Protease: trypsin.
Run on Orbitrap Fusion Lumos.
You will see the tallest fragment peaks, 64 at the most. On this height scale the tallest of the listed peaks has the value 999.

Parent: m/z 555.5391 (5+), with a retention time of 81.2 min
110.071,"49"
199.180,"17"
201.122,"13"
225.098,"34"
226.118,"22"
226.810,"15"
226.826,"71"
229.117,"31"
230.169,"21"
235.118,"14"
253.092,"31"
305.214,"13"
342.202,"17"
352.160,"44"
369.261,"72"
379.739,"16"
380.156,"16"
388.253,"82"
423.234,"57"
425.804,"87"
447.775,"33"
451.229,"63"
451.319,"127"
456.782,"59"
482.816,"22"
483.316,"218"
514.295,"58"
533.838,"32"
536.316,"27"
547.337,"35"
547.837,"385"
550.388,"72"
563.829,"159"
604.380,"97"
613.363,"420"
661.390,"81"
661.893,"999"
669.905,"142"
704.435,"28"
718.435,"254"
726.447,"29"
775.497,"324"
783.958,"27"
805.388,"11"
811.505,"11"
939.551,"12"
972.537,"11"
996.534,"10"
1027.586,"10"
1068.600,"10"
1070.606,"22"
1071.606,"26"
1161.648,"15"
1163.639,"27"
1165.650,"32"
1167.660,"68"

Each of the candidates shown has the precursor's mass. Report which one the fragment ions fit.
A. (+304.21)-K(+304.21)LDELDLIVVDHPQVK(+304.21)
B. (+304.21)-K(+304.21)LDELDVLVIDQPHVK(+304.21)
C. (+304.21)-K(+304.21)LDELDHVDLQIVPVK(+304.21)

A, (+304.21)-K(+304.21)LDELDLIVVDHPQVK(+304.21).

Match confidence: 0.99
Labelled peaks:
y1	451.319
y2	550.388
y4	775.497
y4++	388.253
y5++	456.782
y6	1027.586
y6++	514.295
y7++	563.829
y8++	613.363
y9++	669.905
y10++	726.447
y11++	783.958
b1++	369.261
b2++	425.804
b3++	483.316
b4++	547.837
b5++	604.380
b6++	661.893
b7++	718.435
y4-NH3++	379.739
y9-NH3++	661.390
internal LD-CO	201.122
internal DH-CO	225.098
internal PQ	226.118
internal LD	229.117
internal HP	235.118
internal DH	253.092
internal LDL	342.202
internal VDH	352.160
internal VVDH	451.229
imm. H	110.071
cleaved tag	305.214